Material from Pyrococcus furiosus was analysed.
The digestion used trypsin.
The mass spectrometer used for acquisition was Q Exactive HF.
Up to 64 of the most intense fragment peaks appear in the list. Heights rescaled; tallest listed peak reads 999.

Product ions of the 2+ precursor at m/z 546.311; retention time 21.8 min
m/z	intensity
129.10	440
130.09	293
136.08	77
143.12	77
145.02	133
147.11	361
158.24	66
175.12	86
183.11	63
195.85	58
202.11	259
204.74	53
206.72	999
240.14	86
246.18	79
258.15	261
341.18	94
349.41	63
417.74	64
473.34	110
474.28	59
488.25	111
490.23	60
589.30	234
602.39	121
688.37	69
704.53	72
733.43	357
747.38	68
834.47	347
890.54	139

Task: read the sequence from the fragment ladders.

From precursor m/z 546.311 and charge 2+, the neutral mass comes to 1090.607 Da.

y ions in order from the C-terminus, measured from water plus a proton (19.018):
y1 147.11: +128.09 = K
y2 246.18: +99.07 = V
y4 473.34: +227.16 = a gap (could be K + V, in either order)
y5 602.39: +129.05 = E
y6 733.43: +131.04 = M
y7 834.47: +101.04 = T
Delta mass, final y ion to intact peptide (MH+): 257.14 = a gap (could be E + K, or R + T, in either order)

For the b series, read from the N-terminus and start from a proton (1.007):
b 258.15: +257.14 = a gap (could be E + K, or R + T, in either order)
b 490.23: +232.08 = a gap (could be M + T, in either order)
b 747.38: +257.15 = a gap (could be E + K, or R + T, in either order)
Spacing between the final b ion and MH+ minus water: 326.22 = a gap, not read here

Joining the ladders at b 747.38 and y 473.34: 128.10 = K
Joining the ladders at b 747.38 and y 246.18: 99.06 = V

From these steps alone: <257.14>TMEKVVK.

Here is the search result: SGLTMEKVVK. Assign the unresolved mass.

257.14 Da is SGL, whose residues add up to 257.138.
Whole peptide: calculated 1090.606 Da, measured 1090.607.

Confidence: 99%
Fragment matches: y1-H2O at 129.10, y1-NH3 at 130.09, y1 at 147.11, b3-H2O at 240.14, y2 at 246.18, b3 at 258.15, b4-H2O at 341.18, y7++ at 417.74, y4 at 473.34, y8++ at 474.28, internal MEKV at 488.25, b5 at 490.23, y5 at 602.39, y6 at 733.43, b7 at 747.38, y7 at 834.47